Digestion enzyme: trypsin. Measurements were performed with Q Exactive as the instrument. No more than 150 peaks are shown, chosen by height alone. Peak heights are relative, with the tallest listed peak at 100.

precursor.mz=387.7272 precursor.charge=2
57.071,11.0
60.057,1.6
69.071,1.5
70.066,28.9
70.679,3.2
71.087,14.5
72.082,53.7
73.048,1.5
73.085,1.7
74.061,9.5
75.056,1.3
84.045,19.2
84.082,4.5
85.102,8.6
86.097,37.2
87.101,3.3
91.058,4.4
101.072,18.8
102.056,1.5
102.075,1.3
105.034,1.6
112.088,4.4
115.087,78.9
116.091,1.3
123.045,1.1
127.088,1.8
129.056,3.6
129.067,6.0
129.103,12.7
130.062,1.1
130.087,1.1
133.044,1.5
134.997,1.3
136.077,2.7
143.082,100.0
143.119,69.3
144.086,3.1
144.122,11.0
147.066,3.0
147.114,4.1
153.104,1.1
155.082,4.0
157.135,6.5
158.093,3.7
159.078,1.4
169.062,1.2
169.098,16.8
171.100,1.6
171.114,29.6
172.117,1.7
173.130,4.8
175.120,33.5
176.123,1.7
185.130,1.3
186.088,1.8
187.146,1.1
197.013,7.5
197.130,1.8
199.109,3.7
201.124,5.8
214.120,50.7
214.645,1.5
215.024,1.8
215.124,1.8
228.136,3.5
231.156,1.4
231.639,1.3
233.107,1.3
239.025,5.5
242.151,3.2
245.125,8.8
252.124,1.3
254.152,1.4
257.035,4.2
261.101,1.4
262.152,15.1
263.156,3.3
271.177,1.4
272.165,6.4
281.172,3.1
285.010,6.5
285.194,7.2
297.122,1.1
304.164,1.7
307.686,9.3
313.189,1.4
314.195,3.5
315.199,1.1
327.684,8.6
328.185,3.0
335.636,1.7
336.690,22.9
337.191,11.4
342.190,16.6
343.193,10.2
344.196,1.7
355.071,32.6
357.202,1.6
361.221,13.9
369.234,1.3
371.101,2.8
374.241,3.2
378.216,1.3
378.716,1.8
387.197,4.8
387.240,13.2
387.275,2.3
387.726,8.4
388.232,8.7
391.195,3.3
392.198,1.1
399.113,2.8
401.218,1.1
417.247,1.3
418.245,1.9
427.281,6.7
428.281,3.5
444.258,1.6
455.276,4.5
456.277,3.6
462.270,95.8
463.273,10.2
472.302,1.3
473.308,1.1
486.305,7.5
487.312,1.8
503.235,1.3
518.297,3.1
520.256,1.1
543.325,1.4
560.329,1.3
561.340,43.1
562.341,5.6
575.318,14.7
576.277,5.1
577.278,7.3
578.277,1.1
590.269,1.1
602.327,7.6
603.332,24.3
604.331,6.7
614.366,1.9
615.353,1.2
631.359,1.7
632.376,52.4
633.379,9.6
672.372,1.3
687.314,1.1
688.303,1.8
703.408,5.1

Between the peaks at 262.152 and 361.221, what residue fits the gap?
The residue matching the gap of 99.069 is valine (V), residue mass 99.068.

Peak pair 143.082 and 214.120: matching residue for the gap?
Between the peaks lies a gap of 71.038, matching alanine (A), for which the residue mass is 71.037.

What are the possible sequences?
AAAVTVSR
Conf.: 0.99

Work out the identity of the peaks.
143.082 = b(2), 462.270 = y(4), 115.087 = a(2), 143.119 = int. AV-CO, 72.082 = Imm-V, 632.376 = y(6), 214.120 = b(3), 561.340 = y(5), 175.120 = y(1), 171.114 = int. AV, 262.152 = y(2), 361.221 = y(3), 144.122 = int. AV-CO isotope, 463.273 = y(4) isotope, 633.379 = y(6) isotope, 74.061 = Imm-T, 307.686 = y(6)-H2O++, 245.125 = y(2)-NH3, 285.194 = a(4), 272.165 = y(5)-H2O++, 201.124 = int. VT, 562.341 = y(5) isotope, 703.408 = y(7), 173.130 = int. VT-CO, 112.088 = Imm-R-NH3, 158.093 = y(1)-NH3, 263.156 = y(2) isotope, 242.151 = int. AAV, 144.086 = b(2) isotope, 281.172 = y(5)++, 614.366 = y(6)-H2O, 215.124 = b(3) isotope, 176.123 = y(1) isotope, 73.085 = Imm-V isotope, 172.117 = int. AV isotope, 444.258 = y(4)-H2O, 543.325 = y(5)-H2O, 313.189 = b(4), 116.091 = a(2) isotope, 231.639 = y(4)++, 615.353 = y(6)-NH3
Probably mixed in: RGQIQGQESR, charge 3, m/z 386.87; its peaks: 342.190 = b(3), 391.195 = y(3), 455.276 = b(4), 576.277 = y(5)